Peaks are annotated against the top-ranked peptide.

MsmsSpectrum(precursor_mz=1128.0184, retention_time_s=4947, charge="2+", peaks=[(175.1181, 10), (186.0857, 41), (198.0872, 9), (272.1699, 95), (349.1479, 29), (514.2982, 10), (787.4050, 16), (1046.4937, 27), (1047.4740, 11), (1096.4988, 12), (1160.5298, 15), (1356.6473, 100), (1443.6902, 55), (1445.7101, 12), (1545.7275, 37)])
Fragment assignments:
175.1181 y1 +R
272.1699 y2 +P
514.2982 y4 +EI
787.4050 y6 +IC[Carbamidomethyl]
1046.4937 y9 +GSD
1160.5298 y10 +N
1356.6473 y12 +PV
1443.6902 y13 +S
186.0857 b2 +GQ
349.1479 b3 +Y
Best match: GQYFTNTSPVNGSDIC[Carbamidomethyl]EIPR
Match probability: 99%
Alternative assignments: none close
Modifications: carbamidomethylation on C16
Monoisotopic mass: 2254.0324 Da
Error: -4.5 ppm
Share of listed intensity explained: 83%
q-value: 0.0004
Neutral mass: 2254.022 Da
Order not fixed by the main ion series: G1-Q2, F4-T7, P9-V10, G12-D14, I15-C16, E17-I18

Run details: The protein sample was treated with trypsin for digestion. Which instrument? Q Exactive.